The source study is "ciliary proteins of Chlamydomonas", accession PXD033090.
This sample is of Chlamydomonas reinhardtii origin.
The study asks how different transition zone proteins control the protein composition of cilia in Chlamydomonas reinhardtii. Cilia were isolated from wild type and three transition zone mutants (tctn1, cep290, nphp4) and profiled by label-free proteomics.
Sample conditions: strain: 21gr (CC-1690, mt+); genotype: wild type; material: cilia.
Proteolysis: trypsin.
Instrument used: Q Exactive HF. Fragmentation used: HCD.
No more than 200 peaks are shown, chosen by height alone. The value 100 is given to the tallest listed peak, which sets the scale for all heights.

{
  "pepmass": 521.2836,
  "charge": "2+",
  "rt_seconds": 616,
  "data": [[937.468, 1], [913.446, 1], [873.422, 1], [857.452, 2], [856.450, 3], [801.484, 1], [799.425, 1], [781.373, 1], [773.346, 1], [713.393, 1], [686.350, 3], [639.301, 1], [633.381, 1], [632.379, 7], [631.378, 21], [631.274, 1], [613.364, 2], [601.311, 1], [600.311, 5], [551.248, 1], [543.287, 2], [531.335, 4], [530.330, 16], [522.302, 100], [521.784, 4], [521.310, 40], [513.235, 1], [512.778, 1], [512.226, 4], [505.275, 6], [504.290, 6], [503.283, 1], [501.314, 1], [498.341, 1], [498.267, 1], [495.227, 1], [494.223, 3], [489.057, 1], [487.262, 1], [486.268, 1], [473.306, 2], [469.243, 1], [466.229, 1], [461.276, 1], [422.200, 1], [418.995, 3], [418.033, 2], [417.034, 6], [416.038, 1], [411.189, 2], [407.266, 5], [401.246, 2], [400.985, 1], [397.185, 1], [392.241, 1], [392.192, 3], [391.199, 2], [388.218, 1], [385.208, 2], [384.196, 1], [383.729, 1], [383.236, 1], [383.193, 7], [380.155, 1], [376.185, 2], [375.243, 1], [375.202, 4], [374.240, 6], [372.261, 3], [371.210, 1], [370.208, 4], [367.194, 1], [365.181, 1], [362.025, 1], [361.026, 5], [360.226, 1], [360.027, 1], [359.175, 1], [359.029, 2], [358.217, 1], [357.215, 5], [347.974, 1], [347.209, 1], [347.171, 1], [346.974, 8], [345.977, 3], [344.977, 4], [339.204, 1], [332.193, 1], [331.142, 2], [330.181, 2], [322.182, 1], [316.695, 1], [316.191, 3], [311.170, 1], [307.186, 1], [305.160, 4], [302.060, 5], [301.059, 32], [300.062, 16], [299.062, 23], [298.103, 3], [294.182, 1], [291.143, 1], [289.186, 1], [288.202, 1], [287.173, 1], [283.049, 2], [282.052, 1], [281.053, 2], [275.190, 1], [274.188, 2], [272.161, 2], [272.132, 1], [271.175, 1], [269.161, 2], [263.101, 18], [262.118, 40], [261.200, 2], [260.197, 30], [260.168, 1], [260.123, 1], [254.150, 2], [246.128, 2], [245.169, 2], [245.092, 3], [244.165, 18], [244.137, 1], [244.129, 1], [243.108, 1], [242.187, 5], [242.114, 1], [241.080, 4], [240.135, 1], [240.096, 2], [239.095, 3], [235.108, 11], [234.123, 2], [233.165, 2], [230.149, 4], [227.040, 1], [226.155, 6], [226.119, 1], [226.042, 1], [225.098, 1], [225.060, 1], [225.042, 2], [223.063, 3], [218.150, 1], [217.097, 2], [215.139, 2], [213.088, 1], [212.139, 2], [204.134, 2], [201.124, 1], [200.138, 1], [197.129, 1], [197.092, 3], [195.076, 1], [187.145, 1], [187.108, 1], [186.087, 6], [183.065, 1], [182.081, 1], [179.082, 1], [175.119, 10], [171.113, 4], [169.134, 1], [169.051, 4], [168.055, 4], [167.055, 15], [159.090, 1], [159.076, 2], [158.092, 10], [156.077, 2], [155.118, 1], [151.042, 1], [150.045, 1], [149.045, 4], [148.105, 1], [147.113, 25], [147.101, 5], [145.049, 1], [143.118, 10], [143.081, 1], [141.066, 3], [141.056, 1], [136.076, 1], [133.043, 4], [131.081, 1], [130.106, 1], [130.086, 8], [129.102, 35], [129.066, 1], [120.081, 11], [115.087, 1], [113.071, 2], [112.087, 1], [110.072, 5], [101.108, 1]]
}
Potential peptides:
1) (-17.03)-QEGLTGTKPK | 99%
Mods: cyclisation to pyroglutamate on the N-terminus
Theoretical neutral mass: 1040.5502 Da
Mass error: +2.3 ppm
From protein: Flagellar associated protein (CHLRE_03g171900v5, A0A2K3DX53)
Organism: Chlamydomonas reinhardtii
Measured neutral mass: 1040.553 Da
Residues the ladder does not order: Q1-E2
Matched peaks: 101.108 is Imm-K, 129.102 is y1-H2O, 130.086 is y1-NH3, 130.106 is y1-H2O M+1, 147.113 is y1, 213.088 is a2, 226.155 is y2-H2O, 241.080 is b2, 242.114 is int(TGT-H2O), 244.165 is y2, 245.169 is y2 M+1, 254.150 is int(GLT-H2O), 260.123 is int(TGT), 269.161 is int(GTK-H2O), 272.161 is int(GLT), 287.173 is int(GTK), 298.103 is b3, 307.186 is y6-H2O++, 316.191 is y6++, 316.695 is y6++ M+1, 372.261 is y3, 383.193 is a4, 384.196 is a4 M+1, 388.218 is int(TGTK), 392.241 is y8-H2O++, 401.246 is y8++, 411.189 is b4, 473.306 is y4, 494.223 is b5-H2O, 495.227 is b5-H2O M+1, 530.330 is y5, 531.335 is y5 M+1, 551.248 is b6-H2O, 613.364 is y6-H2O, 631.378 is y6, 632.379 is y6 M+1, 633.381 is y6 M+2, 781.373 is b8-NH3, 801.484 is y8